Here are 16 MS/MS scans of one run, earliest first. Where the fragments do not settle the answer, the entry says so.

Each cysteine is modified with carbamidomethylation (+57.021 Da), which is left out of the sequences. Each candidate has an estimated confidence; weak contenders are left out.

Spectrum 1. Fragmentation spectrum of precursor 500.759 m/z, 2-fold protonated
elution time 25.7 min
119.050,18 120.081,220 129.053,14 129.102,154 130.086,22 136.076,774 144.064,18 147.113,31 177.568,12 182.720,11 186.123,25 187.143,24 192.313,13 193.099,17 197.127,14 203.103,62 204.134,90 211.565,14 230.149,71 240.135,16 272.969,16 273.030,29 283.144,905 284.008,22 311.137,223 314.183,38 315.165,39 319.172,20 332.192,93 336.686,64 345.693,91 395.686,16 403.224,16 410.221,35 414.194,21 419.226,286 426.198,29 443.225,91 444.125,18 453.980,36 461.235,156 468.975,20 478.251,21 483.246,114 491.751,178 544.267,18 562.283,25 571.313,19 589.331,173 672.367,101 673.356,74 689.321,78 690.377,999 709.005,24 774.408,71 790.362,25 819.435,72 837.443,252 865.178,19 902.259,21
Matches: {"YFTKEQGK": 0.99}
Formula: C46H69N11O14
Taxon: Homo sapiens
Fragment annotation:
mz,ion
690.38,y6
283.14,a2
136.08,imm. Y
419.23,y7²⁺
837.44,y7
311.14,b2
120.08,imm. F
491.75,parent-H2O²⁺
589.33,y5
461.24,y4
129.10,y1-H2O
672.37,y6-H2O
332.19,y3
345.69,y6²⁺
443.23,y4-H2O
204.13,y2
673.36,y6-NH3
819.44,y7-H2O
230.15,internal TK
336.69,y6-H2O²⁺
315.17,y3-NH3
314.18,y3-H2O
410.22,y7-H2O²⁺
147.11,y1
186.12,y2-H2O
130.09,y1-NH3
571.31,y5-H2O

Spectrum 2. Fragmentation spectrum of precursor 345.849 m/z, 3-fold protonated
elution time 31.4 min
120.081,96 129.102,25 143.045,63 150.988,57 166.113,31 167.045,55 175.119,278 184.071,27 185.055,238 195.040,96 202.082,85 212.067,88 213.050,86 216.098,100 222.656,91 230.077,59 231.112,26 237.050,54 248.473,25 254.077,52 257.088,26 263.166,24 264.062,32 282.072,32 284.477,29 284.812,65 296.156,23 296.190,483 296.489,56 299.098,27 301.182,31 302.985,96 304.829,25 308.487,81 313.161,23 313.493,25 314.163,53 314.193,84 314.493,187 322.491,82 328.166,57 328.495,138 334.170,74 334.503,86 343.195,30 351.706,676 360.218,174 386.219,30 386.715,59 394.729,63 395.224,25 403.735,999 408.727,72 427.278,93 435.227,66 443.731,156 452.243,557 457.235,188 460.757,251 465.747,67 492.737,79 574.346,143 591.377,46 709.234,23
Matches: {"DNSQFLRR": 0.99}
Formula: C43H70N16O14
Taxon: Homo sapiens
Fragment annotation:
mz,ion
403.74,y6²⁺
351.71,y5-NH3²⁺
452.24,y7-NH3²⁺
296.19,y4²⁺
175.12,y1
460.76,y7²⁺
360.22,y5²⁺
574.35,y4-NH3
216.10,internal SQ
120.08,imm. F
427.28,y3-NH3
222.66,y3²⁺
212.07,b2-H2O
213.05,b2-NH3
202.08,a2
314.19,y2-NH3
394.73,y6-H2O²⁺
230.08,b2
591.38,y4
166.11,y2²⁺
299.10,b3-H2O
395.22,y6-NH3²⁺

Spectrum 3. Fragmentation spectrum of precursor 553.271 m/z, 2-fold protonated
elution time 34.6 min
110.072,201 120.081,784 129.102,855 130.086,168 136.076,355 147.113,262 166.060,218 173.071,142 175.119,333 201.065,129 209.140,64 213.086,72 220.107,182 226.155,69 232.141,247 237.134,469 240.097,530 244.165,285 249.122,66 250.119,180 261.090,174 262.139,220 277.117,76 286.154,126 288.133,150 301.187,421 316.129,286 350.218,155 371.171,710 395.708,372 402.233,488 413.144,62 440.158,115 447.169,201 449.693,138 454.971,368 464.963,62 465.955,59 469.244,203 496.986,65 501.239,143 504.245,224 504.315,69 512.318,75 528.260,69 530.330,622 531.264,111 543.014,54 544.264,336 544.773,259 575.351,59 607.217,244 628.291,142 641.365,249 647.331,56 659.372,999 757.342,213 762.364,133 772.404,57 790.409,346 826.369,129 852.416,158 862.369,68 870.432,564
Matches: {"[Gln->pyro-Glu]-QGFMEKTGPK": 0.99}
Formula: C49H76N12O15S
Taxon: Homo sapiens
Fragment annotation:
mz,ion
659.37,y6
129.10,y1-H2O
120.08,imm. F
530.33,y5
402.23,y4
301.19,y3
395.71,y7²⁺
790.41,y7
544.26,parent-H2O²⁺
316.13,b3
244.17,y2
147.11,y1
641.37,y6-H2O
469.24,y8²⁺
447.17,b4
261.09,internal ME
130.09,y1-NH3
288.13,a3
512.32,y5-H2O
226.16,y2-H2O
862.37,b8
772.40,y7-H2O

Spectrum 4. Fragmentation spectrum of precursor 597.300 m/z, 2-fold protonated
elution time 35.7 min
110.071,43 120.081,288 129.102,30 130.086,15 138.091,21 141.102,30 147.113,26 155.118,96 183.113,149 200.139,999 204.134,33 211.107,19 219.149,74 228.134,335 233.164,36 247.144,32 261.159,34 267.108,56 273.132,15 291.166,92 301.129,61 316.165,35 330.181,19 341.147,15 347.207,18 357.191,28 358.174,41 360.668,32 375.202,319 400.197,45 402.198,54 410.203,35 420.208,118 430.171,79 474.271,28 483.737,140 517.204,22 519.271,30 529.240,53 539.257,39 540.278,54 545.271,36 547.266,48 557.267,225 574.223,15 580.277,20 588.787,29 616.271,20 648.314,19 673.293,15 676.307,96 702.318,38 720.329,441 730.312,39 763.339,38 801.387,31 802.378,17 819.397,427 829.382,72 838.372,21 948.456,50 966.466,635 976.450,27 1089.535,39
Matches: {"NLFVYHESGK": 0.99}
Formula: C55H80N14O16
Taxon: Homo sapiens
Fragment annotation:
mz,ion
200.14,a2
966.47,y8
720.33,y6
819.40,y7
228.13,b2
375.20,b3
120.08,imm. F
557.27,y5
483.74,y8²⁺
420.21,y4
291.17,y3
430.17,internal YHE
219.15,internal FV-CO
301.13,internal YH
267.11,internal HE
540.28,y9²⁺
402.20,y4-H2O
529.24,internal VYHE
948.46,y8-H2O
547.27,internal FVYH
400.20,internal VYH
110.07,imm. H
358.17,b3-NH3
539.26,y5-H2O
702.32,y6-H2O
233.16,internal LF-CO
410.20,y7²⁺
261.16,internal LF
204.13,y2
247.14,internal FV
360.67,y6²⁺
801.39,y7-H2O
129.10,y1-H2O
588.79,parent-NH3²⁺
474.27,b4
357.19,b3-H2O
147.11,y1
517.20,internal YHES
211.11,b2-NH3
347.21,a3
802.38,y7-NH3
273.13,internal YH-CO
130.09,y1-NH3

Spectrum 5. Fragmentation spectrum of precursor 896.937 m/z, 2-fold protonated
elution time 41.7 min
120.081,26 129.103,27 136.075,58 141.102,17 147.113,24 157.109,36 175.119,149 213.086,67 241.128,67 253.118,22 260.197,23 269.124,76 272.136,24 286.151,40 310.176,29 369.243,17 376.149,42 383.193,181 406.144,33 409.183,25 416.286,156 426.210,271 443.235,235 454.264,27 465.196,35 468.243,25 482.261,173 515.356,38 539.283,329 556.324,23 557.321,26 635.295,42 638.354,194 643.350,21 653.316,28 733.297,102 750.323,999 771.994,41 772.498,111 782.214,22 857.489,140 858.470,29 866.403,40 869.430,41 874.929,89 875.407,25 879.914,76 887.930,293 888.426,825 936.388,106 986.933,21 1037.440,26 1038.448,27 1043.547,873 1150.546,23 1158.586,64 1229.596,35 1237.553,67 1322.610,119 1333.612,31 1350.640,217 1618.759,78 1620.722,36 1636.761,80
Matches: {"REFMADGETISLPGNR": 0.99}
Formula: C75H121N23O26S
Taxon: Homo sapiens
Fragment annotation:
mz,ion
750.32,b6
1043.55,y10
888.43,parent-NH3²⁺
887.93,parent-H2O²⁺
426.21,y4-NH3
443.24,y4
1350.64,b12
175.12,y1
857.49,y8
936.39,b8
733.30,b6-NH3
1636.76,y15
1618.76,b15
269.12,b2-NH3
1237.55,b11
1158.59,y11
635.30,b5
286.15,b2
157.11,y1-H2O
1229.60,y12
1333.61,b12-NH3
1038.45,b9+i
120.08,imm. F
1037.44,b9
272.14,y2-NH3
556.32,y5
643.35,y6

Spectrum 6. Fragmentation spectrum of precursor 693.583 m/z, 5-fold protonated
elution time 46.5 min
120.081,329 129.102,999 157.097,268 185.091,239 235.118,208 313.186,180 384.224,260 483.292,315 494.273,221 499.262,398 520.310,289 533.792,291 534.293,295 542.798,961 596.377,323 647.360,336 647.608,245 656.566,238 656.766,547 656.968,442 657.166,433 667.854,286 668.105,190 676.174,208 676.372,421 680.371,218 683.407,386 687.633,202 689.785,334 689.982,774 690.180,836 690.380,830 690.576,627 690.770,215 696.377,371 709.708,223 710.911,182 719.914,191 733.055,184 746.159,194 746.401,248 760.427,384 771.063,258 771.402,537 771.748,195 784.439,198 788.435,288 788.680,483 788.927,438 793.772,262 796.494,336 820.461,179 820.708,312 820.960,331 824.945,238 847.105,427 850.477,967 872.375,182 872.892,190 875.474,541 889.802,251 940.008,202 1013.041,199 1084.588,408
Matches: {"SPKAVISIKDLNATFQTEKIGHPHGLQITYR via the M+1 peak": 0.90}
Formula: C156H252N44O45
Taxon: Homo sapiens
Fragment annotation:
mz,ion
850.48,y7
542.80,y9²⁺
690.18,parent-NH3⁵⁺+i
690.38,parent-NH3⁵⁺+2i
689.98,parent-NH3⁵⁺
690.58,parent-NH3⁵⁺+3i
656.77,y29⁵⁺+i
875.47,y15²⁺
771.40,y20³⁺+i
656.97,y29⁵⁺+2i
657.17,y29⁵⁺+3i
847.11,y22³⁺
1084.59,y9
683.41,b7
760.43,y13²⁺
696.38,y12²⁺
796.49,b8
689.79,parent-H2O⁵⁺
120.08,imm. F
596.38,b6
483.29,b5
534.29,y9-H2O²⁺+i
533.79,y9-H2O²⁺
520.31,b10²⁺
157.10,b3²⁺
793.77,b22³⁺
384.22,b4
771.06,y20³⁺
889.80,y23³⁺
185.09,b2
656.57,y29⁵⁺
824.95,y14²⁺
494.27,y8²⁺
680.37,y5
235.12,internal HP
1013.04,y17²⁺
784.44,b15-H2O²⁺
719.91,b14²⁺
733.06,y19³⁺
710.91,b14-H2O²⁺
313.19,b3

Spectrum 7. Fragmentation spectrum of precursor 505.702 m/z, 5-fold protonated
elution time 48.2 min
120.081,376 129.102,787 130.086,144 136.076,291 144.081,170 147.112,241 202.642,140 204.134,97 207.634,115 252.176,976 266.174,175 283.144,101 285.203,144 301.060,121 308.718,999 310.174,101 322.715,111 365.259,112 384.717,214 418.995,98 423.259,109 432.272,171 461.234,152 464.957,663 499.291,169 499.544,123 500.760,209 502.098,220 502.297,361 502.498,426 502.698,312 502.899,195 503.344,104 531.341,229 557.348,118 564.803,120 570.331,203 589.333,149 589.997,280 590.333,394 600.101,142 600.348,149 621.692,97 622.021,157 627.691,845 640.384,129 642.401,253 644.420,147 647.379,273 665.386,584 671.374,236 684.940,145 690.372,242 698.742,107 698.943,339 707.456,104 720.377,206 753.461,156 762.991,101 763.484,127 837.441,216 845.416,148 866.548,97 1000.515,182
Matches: {"RKFVLLAREGLLKYFTKEQGK": 0.99}
Formula: C118H194N32O29
Taxon: Homo sapiens
Fragment annotation:
mz,ion
627.69,y16³⁺
129.10,y1-H2O
665.39,y17³⁺
502.50,parent-NH3⁵⁺+i
590.33,y15³⁺+i
120.08,imm. F
502.30,parent-NH3⁵⁺
698.94,b12²⁺
502.70,parent-NH3⁵⁺+2i
136.08,imm. Y
590.00,y15³⁺
642.40,b11²⁺
690.37,y6
147.11,y1
531.34,b4
502.10,parent-H2O⁵⁺
837.44,y7
500.76,y8²⁺
502.90,parent-NH3⁵⁺+3i
1000.52,y8
266.17,b4²⁺
432.27,b3
461.23,y4
589.33,y5
644.42,b5
130.09,y1-NH3
285.20,b2
564.80,y9²⁺
557.35,b9²⁺
207.63,b3-H2O²⁺
322.72,b5²⁺
503.34,a4
762.99,b13²⁺
204.13,y2

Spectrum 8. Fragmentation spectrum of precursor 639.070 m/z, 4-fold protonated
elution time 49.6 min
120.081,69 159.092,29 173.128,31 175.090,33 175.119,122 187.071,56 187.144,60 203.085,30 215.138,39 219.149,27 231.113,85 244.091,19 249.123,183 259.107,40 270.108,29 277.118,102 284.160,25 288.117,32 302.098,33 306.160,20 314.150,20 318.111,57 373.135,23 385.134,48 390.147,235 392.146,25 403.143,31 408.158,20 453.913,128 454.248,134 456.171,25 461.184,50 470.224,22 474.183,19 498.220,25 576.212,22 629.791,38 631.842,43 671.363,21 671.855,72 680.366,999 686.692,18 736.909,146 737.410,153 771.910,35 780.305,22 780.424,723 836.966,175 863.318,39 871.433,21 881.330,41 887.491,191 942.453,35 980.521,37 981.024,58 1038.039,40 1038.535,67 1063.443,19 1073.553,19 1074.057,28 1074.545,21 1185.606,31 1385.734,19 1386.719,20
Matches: {"EFMADGETISLPGNREGFLWKR": 0.99}
Formula: C114H173N31O34S
Taxon: Homo sapiens
Fragment annotation:
mz,ion
680.37,y11²⁺
780.42,y13²⁺
390.15,b3-H2O
887.49,y15²⁺
249.12,a2
836.97,y14²⁺
737.41,y12²⁺+i
736.91,y12²⁺
454.25,y11³⁺+i
453.91,y11³⁺
175.12,y1
277.12,b2
671.86,y11-NH3²⁺
120.08,imm. F
1038.54,y18²⁺+i
187.14,internal TI-CO
981.02,y17²⁺+i
318.11,internal MAD
187.07,internal AD
461.18,b4-H2O
631.84,y10²⁺
881.33,b8
1038.04,y18²⁺
259.11,b2-H2O
863.32,b8-H2O
215.14,internal TI
980.52,y17²⁺
771.91,y13-NH3²⁺
175.09,internal MA-CO
302.10,internal DGE
288.12,internal GET
403.14,internal DGET
203.09,internal MA
159.09,imm. W
270.11,internal GET-H2O
1074.06,y19²⁺+i
373.14,internal ADGE
576.21,b5-H2O
671.36,y11-H2O²⁺
408.16,b3
1073.55,y19²⁺
244.09,internal ADG
1063.44,b10-H2O

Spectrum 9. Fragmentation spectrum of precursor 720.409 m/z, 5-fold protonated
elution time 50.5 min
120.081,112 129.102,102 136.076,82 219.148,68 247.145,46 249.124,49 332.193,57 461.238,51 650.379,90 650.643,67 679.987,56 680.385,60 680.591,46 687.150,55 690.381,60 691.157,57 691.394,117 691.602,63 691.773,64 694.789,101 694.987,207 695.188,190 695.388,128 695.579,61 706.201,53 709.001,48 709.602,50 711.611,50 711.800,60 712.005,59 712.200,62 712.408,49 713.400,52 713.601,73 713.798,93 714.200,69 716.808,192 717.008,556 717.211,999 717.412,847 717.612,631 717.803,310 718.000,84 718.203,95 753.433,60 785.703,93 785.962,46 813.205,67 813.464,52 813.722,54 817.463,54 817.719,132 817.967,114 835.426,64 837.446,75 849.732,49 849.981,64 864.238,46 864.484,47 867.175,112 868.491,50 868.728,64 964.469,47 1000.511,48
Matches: {"GRDNSQFLRRKFVLLAREGLLKYFTKEQGK": 0.60}
Fragment annotation:
mz,ion
717.21,parent-NH3⁵⁺+i
717.41,parent-NH3⁵⁺+2i
717.61,parent-NH3⁵⁺+3i
717.01,parent-NH3⁵⁺
716.81,parent-H2O⁵⁺
120.08,imm. F
129.10,y1-H2O
136.08,imm. Y
837.45,y7
690.38,y6
332.19,y3
461.24,y4
709.00,y29⁵⁺
1000.51,y8

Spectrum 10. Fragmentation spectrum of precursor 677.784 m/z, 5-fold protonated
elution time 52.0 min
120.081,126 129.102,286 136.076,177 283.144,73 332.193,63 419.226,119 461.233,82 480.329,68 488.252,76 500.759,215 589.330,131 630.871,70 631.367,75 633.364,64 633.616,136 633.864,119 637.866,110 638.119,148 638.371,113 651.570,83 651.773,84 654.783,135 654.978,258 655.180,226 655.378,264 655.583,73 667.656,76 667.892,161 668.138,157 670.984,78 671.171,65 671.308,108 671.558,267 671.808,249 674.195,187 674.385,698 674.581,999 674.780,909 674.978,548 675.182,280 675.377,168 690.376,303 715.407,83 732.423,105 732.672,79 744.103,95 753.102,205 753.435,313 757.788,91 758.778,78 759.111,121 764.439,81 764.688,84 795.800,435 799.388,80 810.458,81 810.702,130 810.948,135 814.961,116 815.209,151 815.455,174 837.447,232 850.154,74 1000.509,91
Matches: {"DNSQFLRRKFVLLAREGLLKYFTKEQGK": 0.90}
Formula: C155H250N44O41
Taxon: Homo sapiens
Fragment annotation:
mz,ion
795.80,b20³⁺
753.44,b19³⁺+i
690.38,y6
129.10,y1-H2O
837.45,y7
500.76,y8²⁺
753.10,b19³⁺
136.08,imm. Y
589.33,y5
120.08,imm. F
419.23,y7²⁺
1000.51,y8
715.41,b18³⁺
461.23,y4
850.15,b21³⁺
332.19,y3

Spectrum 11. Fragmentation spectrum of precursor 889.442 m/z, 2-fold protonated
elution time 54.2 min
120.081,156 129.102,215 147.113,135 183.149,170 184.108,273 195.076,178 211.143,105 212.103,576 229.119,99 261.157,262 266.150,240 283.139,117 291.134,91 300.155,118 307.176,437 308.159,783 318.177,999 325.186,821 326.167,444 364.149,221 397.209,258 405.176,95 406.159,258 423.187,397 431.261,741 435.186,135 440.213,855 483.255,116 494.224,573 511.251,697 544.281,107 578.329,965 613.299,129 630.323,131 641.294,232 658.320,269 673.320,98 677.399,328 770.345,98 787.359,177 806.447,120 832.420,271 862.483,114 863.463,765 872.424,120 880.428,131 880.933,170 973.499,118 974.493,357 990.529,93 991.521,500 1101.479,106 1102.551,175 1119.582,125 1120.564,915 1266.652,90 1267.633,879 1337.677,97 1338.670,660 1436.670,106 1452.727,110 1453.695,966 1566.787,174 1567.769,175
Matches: {"NPLDAFEQGQ[Deamidated]VFLGNK": 0.99}
Formula: C80H120N20O26
Taxon: Homo sapiens
Fragment annotation:
mz,ion
318.18,y3
1453.70,y13
578.33,y5
1120.56,y10
1267.63,y11
440.21,b4
325.19,b3
308.16,b3-NH3
863.46,y8
431.26,y4
511.25,b5
1338.67,y12
212.10,b2
494.22,b5-NH3
991.52,y9
307.18,b3-H2O
423.19,b4-NH3
974.49,y9-NH3
677.40,y6
184.11,a2
832.42,y15²⁺
658.32,b6
261.16,y2
397.21,internal PLDA
641.29,b6-NH3
129.10,y1-H2O
195.08,b2-NH3
787.36,b7
1102.55,y10-H2O
1566.79,y14
880.93,parent-NH3²⁺
183.15,internal PL-CO
120.08,imm. F
147.11,y1
880.43,parent-H2O²⁺
630.32,a6
806.45,y7
300.16,internal LDA
483.26,a5
1436.67,y13-NH3
1101.48,b10
211.14,internal PL
229.12,internal LD
673.32,internal PLDAFE
405.18,internal FEQ

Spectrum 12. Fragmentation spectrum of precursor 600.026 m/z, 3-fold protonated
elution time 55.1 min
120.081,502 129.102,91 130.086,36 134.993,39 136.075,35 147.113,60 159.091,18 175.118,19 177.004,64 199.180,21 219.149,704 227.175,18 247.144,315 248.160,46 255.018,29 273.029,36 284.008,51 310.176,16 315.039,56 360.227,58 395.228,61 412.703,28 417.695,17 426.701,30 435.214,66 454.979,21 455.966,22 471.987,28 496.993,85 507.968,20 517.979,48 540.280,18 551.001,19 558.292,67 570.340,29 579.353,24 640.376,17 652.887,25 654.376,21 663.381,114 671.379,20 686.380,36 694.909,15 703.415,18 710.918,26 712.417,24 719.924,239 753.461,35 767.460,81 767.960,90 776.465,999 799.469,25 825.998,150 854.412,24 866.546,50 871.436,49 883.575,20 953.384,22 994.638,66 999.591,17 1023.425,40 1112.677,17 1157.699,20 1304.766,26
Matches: {"FVLLAREGLLKYFTK": 0.99}
Formula: C88H140N20O20
Taxon: Homo sapiens
Fragment annotation:
mz,ion
776.47,y13²⁺
219.15,a2
120.08,imm. F
247.14,b2
719.92,y12²⁺
826.00,y14²⁺
663.38,y11²⁺
129.10,y1-H2O
558.29,y4
395.23,y3
147.11,y1
360.23,b3
517.98,y13³⁺
248.16,y2
686.38,y5
130.09,y1-NH3
136.08,imm. Y
710.92,y12-H2O²⁺
799.47,y6
654.38,y11-H2O²⁺
199.18,internal LL-CO
551.00,y14³⁺
540.28,y4-H2O
227.18,internal LL
1112.68,b10
999.59,b9

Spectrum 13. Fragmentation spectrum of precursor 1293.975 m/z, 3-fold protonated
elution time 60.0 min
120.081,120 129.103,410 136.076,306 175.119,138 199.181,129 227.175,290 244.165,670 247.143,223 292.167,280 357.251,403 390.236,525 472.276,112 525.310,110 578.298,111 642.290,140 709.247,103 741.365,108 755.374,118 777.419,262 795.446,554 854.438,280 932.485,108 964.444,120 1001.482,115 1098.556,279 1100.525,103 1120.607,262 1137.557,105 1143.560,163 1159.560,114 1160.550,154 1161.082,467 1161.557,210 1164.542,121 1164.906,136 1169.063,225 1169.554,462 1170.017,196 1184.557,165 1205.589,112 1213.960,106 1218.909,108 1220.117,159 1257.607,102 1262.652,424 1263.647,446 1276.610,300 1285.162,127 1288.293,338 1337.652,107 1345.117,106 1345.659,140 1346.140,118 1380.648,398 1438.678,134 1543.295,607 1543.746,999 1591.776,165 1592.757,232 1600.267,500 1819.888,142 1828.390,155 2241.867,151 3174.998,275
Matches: {"LLYYKNPLDAFEQGQVFLGNKEQGYEAYEDLPK": 0.90}
Formula: C180H263N41O55
Taxon: Homo sapiens
Fragment annotation:
mz,ion
244.17,y2
795.45,b6
390.24,b3
1600.27,y28²⁺
129.10,y1-H2O
357.25,y3
1380.65,y24²⁺
1288.29,parent-NH3³⁺
136.08,imm. Y
227.18,b2
777.42,b6-H2O
1120.61,b9
1591.78,y28-NH3²⁺
1184.56,y10
1220.12,b21²⁺
199.18,a2
120.08,imm. F
964.44,y8
472.28,y4
1345.12,y23²⁺

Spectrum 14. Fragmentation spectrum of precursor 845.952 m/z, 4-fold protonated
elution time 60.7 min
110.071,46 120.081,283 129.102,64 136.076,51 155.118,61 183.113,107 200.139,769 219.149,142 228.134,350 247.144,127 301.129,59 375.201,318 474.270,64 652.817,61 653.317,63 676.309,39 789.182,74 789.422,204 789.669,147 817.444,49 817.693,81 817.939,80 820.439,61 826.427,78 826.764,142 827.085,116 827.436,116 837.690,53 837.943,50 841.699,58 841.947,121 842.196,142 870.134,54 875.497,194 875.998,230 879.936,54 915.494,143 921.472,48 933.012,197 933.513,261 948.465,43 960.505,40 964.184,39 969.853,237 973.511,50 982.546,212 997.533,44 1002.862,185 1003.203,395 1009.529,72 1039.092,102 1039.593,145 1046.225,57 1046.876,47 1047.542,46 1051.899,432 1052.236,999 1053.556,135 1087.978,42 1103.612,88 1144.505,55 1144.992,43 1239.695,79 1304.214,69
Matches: {"NLFVYHESGKEIVDWFNALRAARLQYLK": 0.90}
Formula: C158H238N42O41
Taxon: Homo sapiens
Fragment annotation:
mz,ion
1052.24,y26³⁺+i
200.14,a2
1051.90,y26³⁺
1003.20,y25³⁺+i
228.13,b2
375.20,b3
120.08,imm. F
933.51,y15²⁺+i
969.85,y24³⁺
876.00,y14²⁺+i
982.55,y16²⁺
933.01,y15²⁺
875.50,y14²⁺
1002.86,y25³⁺
1039.59,y17²⁺+i
915.49,y23³⁺
219.15,internal FV-CO
842.20,parent-NH3⁴⁺+2i
247.14,internal FV
841.95,parent-NH3⁴⁺+i
1039.09,y17²⁺
1103.61,y18²⁺
817.69,y27⁴⁺+i
817.94,y27⁴⁺+2i
1239.70,y21²⁺
1304.21,y22²⁺
129.10,y1-H2O
474.27,b4
653.32,b11²⁺+i
652.82,b11²⁺
301.13,internal YH
841.70,parent-NH3⁴⁺
136.08,imm. Y
817.44,y27⁴⁺
110.07,imm. H

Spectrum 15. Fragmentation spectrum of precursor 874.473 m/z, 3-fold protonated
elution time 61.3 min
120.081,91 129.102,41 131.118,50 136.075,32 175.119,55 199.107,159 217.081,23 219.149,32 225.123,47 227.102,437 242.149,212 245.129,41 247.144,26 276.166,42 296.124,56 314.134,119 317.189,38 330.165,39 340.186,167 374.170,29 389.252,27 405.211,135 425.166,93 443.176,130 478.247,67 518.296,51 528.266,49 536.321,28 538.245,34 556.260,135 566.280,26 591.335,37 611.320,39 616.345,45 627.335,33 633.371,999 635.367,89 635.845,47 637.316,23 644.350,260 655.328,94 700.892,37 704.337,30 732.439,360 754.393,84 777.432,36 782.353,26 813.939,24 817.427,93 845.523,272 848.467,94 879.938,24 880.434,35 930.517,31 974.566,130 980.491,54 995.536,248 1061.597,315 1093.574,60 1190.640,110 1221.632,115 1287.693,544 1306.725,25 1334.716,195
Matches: {"LQYLKMAFPELPESELVPFLTR": 0.99}
Formula: C124H193N27O33S
Taxon: Homo sapiens
Fragment annotation:
mz,ion
633.37,y5
1287.69,y11
227.10,internal PE
732.44,y6
1061.60,y9
845.52,y7
644.35,y11²⁺
995.54,b8
242.15,b2
1334.72,b11
340.19,internal PEL
199.11,internal PE-CO
405.21,b3
556.26,internal PESEL
443.18,internal PESE
974.57,y8
314.13,internal PES
1221.63,b10
1190.64,y10
848.47,b7
655.33,internal PESELV
120.08,imm. F
478.25,internal KMAF
296.12,internal PES-H2O
175.12,y1
518.30,b4
225.12,b2-NH3
616.35,y5-NH3
276.17,y2
245.13,internal FP
611.32,b10²⁺
330.17,internal SEL
317.19,y5²⁺
700.89,y12²⁺
777.43,b6
880.43,b15-NH3²⁺
136.08,imm. Y
374.17,internal FPE
536.32,y4
389.25,y3
566.28,internal PELPE
1306.73,a11
813.94,y14²⁺
879.94,b15-H2O²⁺
217.08,internal ES

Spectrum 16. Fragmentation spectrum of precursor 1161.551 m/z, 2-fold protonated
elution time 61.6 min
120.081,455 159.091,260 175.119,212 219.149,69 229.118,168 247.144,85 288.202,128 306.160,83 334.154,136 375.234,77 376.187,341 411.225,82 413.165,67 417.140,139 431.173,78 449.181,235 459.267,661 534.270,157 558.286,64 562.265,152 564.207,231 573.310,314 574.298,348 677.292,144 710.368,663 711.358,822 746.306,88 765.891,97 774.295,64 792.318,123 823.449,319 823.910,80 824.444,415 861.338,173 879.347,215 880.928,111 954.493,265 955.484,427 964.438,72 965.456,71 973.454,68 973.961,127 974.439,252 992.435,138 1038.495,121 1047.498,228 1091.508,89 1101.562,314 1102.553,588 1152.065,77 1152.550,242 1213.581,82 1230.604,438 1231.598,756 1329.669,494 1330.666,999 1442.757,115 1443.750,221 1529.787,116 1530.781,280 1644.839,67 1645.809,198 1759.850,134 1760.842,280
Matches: {"LDFWDDSIVEFMIHN[Deamidated]GNLR": 0.99}
Formula: C105H152N26O32S
Taxon: Homo sapiens
Fragment annotation:
mz,ion
1330.67,y11
711.36,y6
1231.60,y10
459.27,y4
1102.55,y9
120.08,imm. F
955.48,y8
824.44,y7
574.30,y5
376.19,b3
1530.78,y13
1760.84,y15
159.09,imm. W
974.44,b8-H2O
1152.55,parent-H2O²⁺
449.18,internal DFW
564.21,internal DFWD
1047.50,y17²⁺
1443.75,y12
879.35,b7
175.12,y1
1645.81,y14
861.34,b7-H2O
229.12,b2
534.27,a4
562.27,b4
677.29,b5
417.14,internal WDD
992.44,b8
334.15,internal FW
288.20,y2
973.96,y16²⁺
792.32,b6
1038.50,y17-H2O²⁺
880.93,y15²⁺
765.89,y13²⁺
1091.51,b9
306.16,internal FW-CO
1213.58,y10-H2O
965.46,y16-NH3²⁺

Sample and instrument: Sample organism: Homo sapiens. The protease here was trypsin. The fragments were produced by HCD.